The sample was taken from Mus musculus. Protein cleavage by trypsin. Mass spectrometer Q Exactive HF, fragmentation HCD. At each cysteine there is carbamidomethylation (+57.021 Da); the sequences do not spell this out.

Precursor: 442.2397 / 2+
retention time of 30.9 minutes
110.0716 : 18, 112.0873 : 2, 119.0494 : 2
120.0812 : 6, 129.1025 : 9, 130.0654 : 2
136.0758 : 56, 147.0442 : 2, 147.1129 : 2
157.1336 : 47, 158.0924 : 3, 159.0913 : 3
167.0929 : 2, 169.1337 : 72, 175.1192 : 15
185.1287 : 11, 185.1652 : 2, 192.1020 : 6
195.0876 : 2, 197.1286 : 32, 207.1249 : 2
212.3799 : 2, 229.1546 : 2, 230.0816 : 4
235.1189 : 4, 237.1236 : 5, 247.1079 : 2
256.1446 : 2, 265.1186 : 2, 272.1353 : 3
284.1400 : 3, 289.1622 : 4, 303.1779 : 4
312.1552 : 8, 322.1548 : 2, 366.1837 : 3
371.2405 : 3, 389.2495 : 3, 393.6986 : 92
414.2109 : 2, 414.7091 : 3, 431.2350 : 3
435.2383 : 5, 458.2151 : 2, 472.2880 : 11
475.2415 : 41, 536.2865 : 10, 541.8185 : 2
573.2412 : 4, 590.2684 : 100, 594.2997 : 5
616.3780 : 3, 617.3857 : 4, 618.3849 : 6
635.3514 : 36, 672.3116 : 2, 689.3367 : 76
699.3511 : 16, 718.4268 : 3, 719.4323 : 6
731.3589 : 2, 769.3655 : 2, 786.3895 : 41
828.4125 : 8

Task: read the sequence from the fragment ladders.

With m/z 442.2397 and charge 2+, the precursor has a neutral mass of 882.465 Da.

y series, reading in from the C-terminus, initial value water plus a proton (19.018):
y1 175.1192: +156.1014 = R
y2 322.1548: +147.0356 = M(+15.99)
y3 435.2383: +113.0835 = L/I
y4 536.2865: +101.0482 = T
y5 699.3511: +163.0646 = Y
From the last y ion up to MH+: 184.12 = perhaps A + L/I (order unknown)

Putting the steps together: (184.12 Da)YTLM[Oxidation]R. This is not a full sequence. Leu and Ile weigh the same, so both are written L.

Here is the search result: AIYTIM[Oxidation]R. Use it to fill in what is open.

The gap of 184.12 is AI, calculated 184.121.
Peptide mass: 882.463 Da (calculated).

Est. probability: 0.99
Fragment annotation: imm. Y = 136.0758; a2 = 157.1336; y5-CH4SO = 635.3514; y5 = 699.3511; y1 = 175.1192; b2 = 185.1287; y4-CH4SO = 472.2880; y4 = 536.2865; y3 = 435.2383; y3-CH4SO = 371.2405; y1-NH3 = 158.0924; y2 = 322.1548; imm. R-NH3 = 112.0873
Looks chimeric with: VPVDWNR, charge 2, m/z 443.23; its peaks: b2 = 197.1286; y2 = 289.1622; y3 = 475.2415; y4 = 590.2684; y5 = 689.3367; y6 = 786.3895